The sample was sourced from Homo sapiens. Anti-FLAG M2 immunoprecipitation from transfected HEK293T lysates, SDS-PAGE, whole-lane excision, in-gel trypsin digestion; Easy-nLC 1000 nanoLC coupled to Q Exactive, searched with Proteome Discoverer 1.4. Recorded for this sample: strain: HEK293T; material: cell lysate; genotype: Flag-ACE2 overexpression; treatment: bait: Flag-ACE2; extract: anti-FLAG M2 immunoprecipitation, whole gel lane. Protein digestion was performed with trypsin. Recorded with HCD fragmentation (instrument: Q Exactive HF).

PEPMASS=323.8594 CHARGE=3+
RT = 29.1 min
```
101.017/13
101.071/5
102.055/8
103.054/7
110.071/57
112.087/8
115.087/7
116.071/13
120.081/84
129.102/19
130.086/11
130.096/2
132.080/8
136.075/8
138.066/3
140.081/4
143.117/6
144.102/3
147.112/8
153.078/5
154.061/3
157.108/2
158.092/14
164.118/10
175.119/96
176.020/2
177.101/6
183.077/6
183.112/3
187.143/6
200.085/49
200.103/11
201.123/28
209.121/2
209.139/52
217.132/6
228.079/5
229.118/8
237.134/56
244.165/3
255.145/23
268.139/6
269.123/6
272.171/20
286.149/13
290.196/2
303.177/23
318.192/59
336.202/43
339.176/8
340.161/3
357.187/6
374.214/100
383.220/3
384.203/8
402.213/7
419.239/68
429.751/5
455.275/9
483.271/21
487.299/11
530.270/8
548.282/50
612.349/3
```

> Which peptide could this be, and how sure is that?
{"HVVFIAQR": 0.99}

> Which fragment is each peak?
101.071 → Q immonium
110.071 → H immonium
112.087 → R-NH3 immonium
120.081 → F immonium
157.108 → y1-H2O
158.092 → y1-NH3
175.119 → y1
200.103 → int. AQ
209.139 → a2
237.134 → b2
286.149 → y2-NH3
303.177 → y2
318.192 → b3-H2O
336.202 → b3
357.187 → y3-NH3
374.214 → y3
455.275 → a4
483.271 → b4
487.299 → y4

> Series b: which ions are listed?
b2, b3 and b4.

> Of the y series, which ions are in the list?
y1, y2, y3 and y4.

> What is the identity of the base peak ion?
The peak at m/z 374.214 is assigned to y3, which represents the last 3 residues (AQR), charge 1+.